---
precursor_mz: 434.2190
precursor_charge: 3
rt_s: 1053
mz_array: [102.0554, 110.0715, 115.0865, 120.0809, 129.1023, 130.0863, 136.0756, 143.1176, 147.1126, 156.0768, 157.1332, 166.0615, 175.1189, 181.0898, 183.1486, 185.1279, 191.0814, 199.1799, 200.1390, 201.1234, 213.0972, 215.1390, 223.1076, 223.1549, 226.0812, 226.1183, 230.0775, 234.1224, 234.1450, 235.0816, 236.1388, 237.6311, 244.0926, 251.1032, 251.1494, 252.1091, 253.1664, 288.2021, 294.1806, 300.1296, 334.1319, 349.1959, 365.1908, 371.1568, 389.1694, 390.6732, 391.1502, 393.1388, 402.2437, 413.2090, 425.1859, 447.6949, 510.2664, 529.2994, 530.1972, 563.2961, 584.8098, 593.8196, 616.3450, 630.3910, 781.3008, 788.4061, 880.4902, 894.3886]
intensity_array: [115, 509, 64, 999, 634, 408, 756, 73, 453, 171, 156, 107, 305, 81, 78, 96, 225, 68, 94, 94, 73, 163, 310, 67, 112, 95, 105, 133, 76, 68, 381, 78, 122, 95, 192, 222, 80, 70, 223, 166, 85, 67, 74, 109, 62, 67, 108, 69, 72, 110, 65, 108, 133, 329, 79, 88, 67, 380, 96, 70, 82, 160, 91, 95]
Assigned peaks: {"110.0715": "imm H", "120.0809": "imm F", "129.1023": "y(1)-H2O", "130.0863": "y(1)-NH3", "136.0756": "imm Y", "147.1126": "y(1)", "223.1549": "a(2)", "251.1494": "b(2)", "294.1806": "y(2)", "365.1908": "b(3)", "389.1694": "internal-HNH", "390.6732": "b(6)²⁺", "393.1388": "internal-YDN", "447.6949": "b(7)²⁺", "530.1972": "internal-NHYD", "894.3886": "b(7)"}
First choice: LHNHYDNIFK
Confidence: 0.99
Modifications: none | Error: -0.7 ppm | Intensity explained: 44% | Cleavages seen: 6 of 9 | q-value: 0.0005 | Organism: Plasmodium falciparum | Observed mass: 1299.635 Da

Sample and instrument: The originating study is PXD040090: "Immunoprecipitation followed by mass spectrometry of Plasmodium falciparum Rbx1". The sample was prepared from Plasmodium falciparum 3D7. Conditions of this sample: genotype: episomal PfRbx1-myc expression; treatment: Myc-Trap immunoprecipitation; extract: anti-Myc immunoprecipitate eluate. Protease: trypsin. Instrument: Q Exactive HF; fragmentation: HCD.